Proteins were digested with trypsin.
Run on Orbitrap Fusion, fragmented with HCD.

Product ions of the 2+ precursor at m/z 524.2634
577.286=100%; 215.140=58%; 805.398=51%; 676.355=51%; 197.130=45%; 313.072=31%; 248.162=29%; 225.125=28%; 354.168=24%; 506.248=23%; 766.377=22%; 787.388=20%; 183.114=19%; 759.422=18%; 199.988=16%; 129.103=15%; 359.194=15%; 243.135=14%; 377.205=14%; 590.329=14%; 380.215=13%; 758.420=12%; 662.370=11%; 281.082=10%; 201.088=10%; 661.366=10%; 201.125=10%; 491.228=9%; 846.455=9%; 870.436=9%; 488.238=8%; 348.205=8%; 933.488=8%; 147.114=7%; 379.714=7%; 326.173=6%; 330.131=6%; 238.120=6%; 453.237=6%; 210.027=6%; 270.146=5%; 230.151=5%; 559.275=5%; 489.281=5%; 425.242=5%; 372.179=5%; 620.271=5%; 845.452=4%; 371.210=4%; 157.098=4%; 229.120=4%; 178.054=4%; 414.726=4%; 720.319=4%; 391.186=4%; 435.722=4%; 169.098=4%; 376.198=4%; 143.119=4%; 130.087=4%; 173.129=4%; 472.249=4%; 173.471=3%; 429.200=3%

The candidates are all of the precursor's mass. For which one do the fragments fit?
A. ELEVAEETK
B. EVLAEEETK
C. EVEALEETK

Candidate A.

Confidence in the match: very high
Fragment ions:
mz,ion
147.11,y1
248.16,y2
377.21,y3
506.25,y4
577.29,y5
676.36,y6
805.40,y7
243.14,b2
372.18,b3
129.10,y1-H2O
130.09,y1-NH3
230.15,y2-H2O
359.19,y3-H2O
488.24,y4-H2O
559.28,y5-H2O
787.39,y7-H2O
225.13,b2-H2O
354.17,b3-H2O
453.24,b4-H2O
215.14,a2
201.09,int(AE)
201.13,int(EV-CO)
229.12,int(EV)
330.13,int(AEE)
429.20,int(EVAE)